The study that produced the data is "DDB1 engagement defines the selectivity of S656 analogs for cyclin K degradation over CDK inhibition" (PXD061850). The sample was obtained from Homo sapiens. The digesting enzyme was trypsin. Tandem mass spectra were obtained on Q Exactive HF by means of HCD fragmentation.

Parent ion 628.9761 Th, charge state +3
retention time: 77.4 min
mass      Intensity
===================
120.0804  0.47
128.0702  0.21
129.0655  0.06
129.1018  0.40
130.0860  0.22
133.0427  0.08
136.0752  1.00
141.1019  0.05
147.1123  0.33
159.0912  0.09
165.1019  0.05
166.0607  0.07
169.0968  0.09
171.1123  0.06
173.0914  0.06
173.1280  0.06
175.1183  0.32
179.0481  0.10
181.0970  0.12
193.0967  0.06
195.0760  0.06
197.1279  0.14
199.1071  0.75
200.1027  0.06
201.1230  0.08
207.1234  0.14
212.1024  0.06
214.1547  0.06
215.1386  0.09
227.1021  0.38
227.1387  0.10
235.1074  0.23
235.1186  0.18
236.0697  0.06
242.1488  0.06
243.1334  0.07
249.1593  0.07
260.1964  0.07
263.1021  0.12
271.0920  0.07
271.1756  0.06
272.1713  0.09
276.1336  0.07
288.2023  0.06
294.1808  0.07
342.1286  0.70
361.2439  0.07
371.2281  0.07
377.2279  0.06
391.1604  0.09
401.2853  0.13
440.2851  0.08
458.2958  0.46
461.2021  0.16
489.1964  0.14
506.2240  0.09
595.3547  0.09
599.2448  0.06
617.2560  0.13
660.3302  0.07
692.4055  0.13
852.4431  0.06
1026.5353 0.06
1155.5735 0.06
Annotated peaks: 147.1123 -> y1; 260.1964 -> y2; 361.2439 -> y3; 458.2958 -> y4; 595.3547 -> y5; 692.4055 -> y6; 1026.5353 -> y9; 1155.5735 -> y10; 227.1021 -> b2; 342.1286 -> b3; 489.1964 -> b4; 617.2560 -> b5; 129.1018 -> y1-H2O; 130.0860 -> y1-NH3; 440.2851 -> y4-H2O; 599.2448 -> b5-H2O; 199.1071 -> a2; 461.2021 -> a4; 197.1279 -> int TI-H2O; 207.1234 -> int PH-CO; 212.1024 -> int NP; 214.1547 -> int QI-CO; 215.1386 -> int TI; 235.1074 -> int DF-CO; 235.1186 -> int PH; 242.1488 -> int QI; 243.1334 -> int IE; 263.1021 -> int DF; 276.1336 -> int FQ; 391.1604 -> int DFQ; 120.0804 -> F immonium; 136.0752 -> Y immonium
Plausible peptides:
#1 (+26)-AEDFQIEGYNPHPTIK	0.90
Calculated monoisotopic mass: 1883.9054 Da
Mass error: +0.6 ppm
Bonds covered: 12 of 15
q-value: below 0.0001
Neutral mass: 1883.906 Da
Order not shown by the fragments: A1-E2, G8-N10